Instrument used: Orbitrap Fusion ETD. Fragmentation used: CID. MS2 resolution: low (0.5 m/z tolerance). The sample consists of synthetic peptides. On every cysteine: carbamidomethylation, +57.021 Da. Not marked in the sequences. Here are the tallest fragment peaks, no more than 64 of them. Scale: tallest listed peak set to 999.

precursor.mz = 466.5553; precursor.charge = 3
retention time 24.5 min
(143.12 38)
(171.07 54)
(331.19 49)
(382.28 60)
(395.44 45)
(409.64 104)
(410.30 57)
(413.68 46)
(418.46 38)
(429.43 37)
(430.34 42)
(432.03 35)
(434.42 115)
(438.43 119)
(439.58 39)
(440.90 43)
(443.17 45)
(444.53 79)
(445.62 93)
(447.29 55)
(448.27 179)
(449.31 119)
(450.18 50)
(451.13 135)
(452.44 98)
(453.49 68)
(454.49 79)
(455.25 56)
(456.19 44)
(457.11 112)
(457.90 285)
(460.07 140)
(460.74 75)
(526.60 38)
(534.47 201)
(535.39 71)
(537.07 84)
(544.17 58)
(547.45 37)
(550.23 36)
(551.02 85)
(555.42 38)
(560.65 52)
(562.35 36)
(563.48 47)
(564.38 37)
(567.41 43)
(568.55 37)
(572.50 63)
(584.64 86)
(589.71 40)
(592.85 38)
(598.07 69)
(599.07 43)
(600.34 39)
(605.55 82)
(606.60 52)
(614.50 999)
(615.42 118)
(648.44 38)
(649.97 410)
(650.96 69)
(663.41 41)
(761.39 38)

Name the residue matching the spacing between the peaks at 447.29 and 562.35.
Gap: 115.06 | Match: aspartate (D) | Residue mass: 115.03

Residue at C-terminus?
K (lysine).

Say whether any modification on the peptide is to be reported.
No modifications to list.

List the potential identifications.
VACGLAYTDYHK
Confidence: 0.99

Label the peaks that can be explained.
447.29 is y3, 562.35 is y4, 663.41 is y5, 534.47 is y9++, 614.50 is y10++, 649.97 is y11++, 171.07 is b2, 331.19 is b3

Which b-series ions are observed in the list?
b2 and b3.

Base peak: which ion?
mz=614.50; ion=y10++; description=the last 10 residues (CGLAYTDYHK), charge 2+

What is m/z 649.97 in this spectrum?
The peak at m/z 649.97 belongs to y11++, i.e. the last 11 residues (ACGLAYTDYHK), charge 2+.